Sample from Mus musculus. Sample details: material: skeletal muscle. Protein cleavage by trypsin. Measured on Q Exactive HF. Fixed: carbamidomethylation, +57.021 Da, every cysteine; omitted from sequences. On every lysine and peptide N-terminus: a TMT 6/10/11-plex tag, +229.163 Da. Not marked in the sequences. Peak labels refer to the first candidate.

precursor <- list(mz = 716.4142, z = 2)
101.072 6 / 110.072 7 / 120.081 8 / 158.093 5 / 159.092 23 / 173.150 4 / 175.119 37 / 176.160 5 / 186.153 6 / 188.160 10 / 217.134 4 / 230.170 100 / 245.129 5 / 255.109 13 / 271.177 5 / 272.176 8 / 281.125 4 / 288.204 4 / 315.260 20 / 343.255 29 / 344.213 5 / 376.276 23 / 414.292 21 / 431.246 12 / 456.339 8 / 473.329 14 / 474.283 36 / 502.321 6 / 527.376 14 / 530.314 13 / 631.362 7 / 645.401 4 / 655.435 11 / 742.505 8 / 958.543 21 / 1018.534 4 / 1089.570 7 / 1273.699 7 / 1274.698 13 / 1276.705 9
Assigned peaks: whole tag at 230.170 | y1 at 175.119 | y3 at 474.283 | b1 at 343.255 | imm(W) at 159.092 | b2 at 414.292 | b7 at 958.543 | a1 at 315.260 | b3 at 527.376 | b4 at 655.435 | y9 at 1089.570 | imm(Q) at 101.072 | y1-NH3 at 158.093 | y2-NH3 at 271.177 | y8 at 1018.534 | y2 at 288.204
Peptide candidates: {"LALQTSDWIR": "secure, 99%"}
Elemental formula: C62[13C]4H107N16[15N]O18
Monoisotopic mass: 1430.8085 Da
Precursor error: +3.8 ppm
Matched intensity: 63%
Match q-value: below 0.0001
Protein match: Nicotinamide/nicotinic acid mononucleotide adenylyltransferase 3 (Nmnat3, Q99JR6)
Organism: Mus musculus